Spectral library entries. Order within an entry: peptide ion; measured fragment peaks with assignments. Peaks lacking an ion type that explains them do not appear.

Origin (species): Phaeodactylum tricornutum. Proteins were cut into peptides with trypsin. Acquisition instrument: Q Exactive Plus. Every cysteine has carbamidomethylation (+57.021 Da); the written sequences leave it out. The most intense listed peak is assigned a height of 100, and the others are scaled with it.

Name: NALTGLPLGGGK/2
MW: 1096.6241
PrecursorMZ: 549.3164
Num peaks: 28
84.081 12 imm(K-NH3)
86.097 100 imm(L/I)
87.056 8 a1
129.102 19 y1-H2O
130.086 4 y1-NH3
147.112 8 y1
158.092 54 a2
186.087 45 b2
186.123 2 y2-H2O
204.134 5 y2
228.133 3 internal LGG
254.149 8 internal LTG-H2O
261.156 7 y3
268.165 5 internal GLP
272.158 3 internal LTG
281.159 6 b3-H2O
282.144 9 b3-NH3
299.170 25 b3
318.176 22 y4
325.185 8 internal PLGG
382.207 3 b4-H2O
400.217 6 b4
431.260 4 y5
528.312 77 y6
641.398 6 y7
698.417 19 y8
799.464 34 y9
912.551 9 y10
How sure: 0.90

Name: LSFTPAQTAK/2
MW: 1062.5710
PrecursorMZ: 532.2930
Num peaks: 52
74.061 6 imm(T)
84.045 8 imm(Q-NH3)
84.081 14 imm(K-NH3)
86.097 100 imm(L/I)
101.071 7 imm(Q)
120.081 67 imm(F)
129.102 20 y1-H2O
130.086 6 y1-NH3
141.102 2 internal PA-CO
147.112 9 y1
169.096 4 internal PA
171.112 2 internal TP-CO
173.128 23 a2
181.096 3 internal TP-H2O
183.112 8 b2-H2O
199.107 2 internal TP
200.102 4 internal AQ
200.139 2 y2-H2O
201.123 20 b2
207.112 6 internal SF-CO
212.102 2 internal QT-H2O
218.149 2 y2
221.128 11 internal FT-CO
230.114 1 internal QT
231.113 2 internal FT-H2O
235.106 6 internal SF
249.123 9 internal FT
297.155 13 internal PAQ
308.176 14 y6^2
318.144 3 internal SFT-H2O
319.197 8 y3
330.180 8 b3-H2O
336.155 4 internal SFT
349.693 2 y7-H2O^2
398.202 7 internal TPAQ
423.228 2 y8-H2O^2
429.245 2 y4-H2O
430.229 3 y4-NH3
447.255 5 y4
449.241 2 b4
466.744 1 y9-H2O^2
469.239 4 internal PAQTA
518.292 4 y5
597.335 3 y6-H2O
598.324 2 y6-NH3
615.344 47 y6
698.377 2 y7-H2O
716.392 13 y7
845.448 2 y8-H2O
863.458 8 y8
932.485 2 y9-H2O
950.492 8 y9
How sure: 0.99